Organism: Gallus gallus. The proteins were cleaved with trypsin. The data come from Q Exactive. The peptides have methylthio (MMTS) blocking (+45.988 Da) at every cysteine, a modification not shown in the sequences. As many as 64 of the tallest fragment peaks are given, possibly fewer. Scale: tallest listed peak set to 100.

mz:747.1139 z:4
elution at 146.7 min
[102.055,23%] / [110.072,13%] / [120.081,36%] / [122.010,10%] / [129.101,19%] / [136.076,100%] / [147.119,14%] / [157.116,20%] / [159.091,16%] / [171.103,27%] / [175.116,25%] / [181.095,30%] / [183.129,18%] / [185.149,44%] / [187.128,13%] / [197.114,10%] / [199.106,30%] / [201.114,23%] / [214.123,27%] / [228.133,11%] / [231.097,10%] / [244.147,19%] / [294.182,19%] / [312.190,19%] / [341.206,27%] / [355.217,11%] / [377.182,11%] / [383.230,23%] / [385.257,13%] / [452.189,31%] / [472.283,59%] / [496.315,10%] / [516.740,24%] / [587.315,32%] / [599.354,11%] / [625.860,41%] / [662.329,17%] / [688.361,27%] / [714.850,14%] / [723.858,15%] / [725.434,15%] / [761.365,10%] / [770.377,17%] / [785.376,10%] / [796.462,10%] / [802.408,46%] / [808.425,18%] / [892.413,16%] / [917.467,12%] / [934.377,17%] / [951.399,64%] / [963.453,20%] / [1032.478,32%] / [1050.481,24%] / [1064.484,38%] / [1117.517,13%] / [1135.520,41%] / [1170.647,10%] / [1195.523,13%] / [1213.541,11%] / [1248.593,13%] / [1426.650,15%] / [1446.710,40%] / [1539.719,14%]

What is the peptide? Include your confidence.
ADHQPLTEASYVNIPTIALCNTDSPLR
Assignment confidence: near certain
Lower-ranked matches: -

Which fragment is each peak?
ion	m/z
immonium E	102.06
immonium H	110.07
immonium Y	136.08
y1	175.12
PT-H2O internal	181.10
PT internal	199.11
y4-NH3++	228.13
TE internal	231.10
PLT-H2O internal	294.18
PLT internal	312.19
YVN internal	377.18
PTIA internal	383.23
y3	385.26
b4	452.19
y4	472.28
PTIAL internal	496.32
b10-H2O++	516.74
y5	587.32
b6	662.33
y6	688.36
y13-H2O++	714.85
y13++	723.86
b14-H2O++	761.37
b14++	770.38
y7-NH3	785.38
y7	802.41
b8	892.41
b17-NH3++	917.47
y8-NH3	934.38
y8	951.40
b9	963.45
b10-H2O	1032.48
b10	1050.48
y9	1064.48
y10-H2O	1117.52
y10	1135.52
b11-H2O	1195.52
b11	1213.54
y11	1248.59
b13	1426.65
y13	1446.71
b14	1539.72